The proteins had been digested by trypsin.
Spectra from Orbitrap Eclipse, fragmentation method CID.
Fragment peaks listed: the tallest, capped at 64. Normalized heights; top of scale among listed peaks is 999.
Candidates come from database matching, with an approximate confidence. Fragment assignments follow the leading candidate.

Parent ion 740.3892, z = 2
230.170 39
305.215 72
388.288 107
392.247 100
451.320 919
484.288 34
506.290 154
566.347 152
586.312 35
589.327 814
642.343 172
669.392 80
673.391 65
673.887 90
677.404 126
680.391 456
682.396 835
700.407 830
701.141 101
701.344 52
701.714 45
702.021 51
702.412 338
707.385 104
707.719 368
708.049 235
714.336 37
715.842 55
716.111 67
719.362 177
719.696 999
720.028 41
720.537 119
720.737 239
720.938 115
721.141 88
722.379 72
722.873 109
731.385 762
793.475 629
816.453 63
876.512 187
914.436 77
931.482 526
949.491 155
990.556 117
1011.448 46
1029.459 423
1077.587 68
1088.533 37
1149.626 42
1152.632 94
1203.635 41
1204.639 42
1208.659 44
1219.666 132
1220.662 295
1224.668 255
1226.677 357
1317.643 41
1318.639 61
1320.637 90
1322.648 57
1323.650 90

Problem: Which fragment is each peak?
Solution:
whole tag 305.215
b1 392.247
y1 451.320
b2 506.290
y2 566.347
b3-98 589.327
y3 680.391
b4-98 702.412
parent-18(2+) 731.385
y4 793.475
b5-98 816.453
y5-98 876.512
b5 914.436
b6-98 931.482
y6-98 990.556
b6-18 1011.448
b6 1029.459
y6 1088.533

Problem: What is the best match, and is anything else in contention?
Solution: (tmtpro)-SNT(ph)INDK(tmtpro) (0.99)

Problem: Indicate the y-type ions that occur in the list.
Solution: y1, y2, y3, y4 and y6.

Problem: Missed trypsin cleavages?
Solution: Zero.

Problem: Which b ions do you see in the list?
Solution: b1, b2, b5 and b6.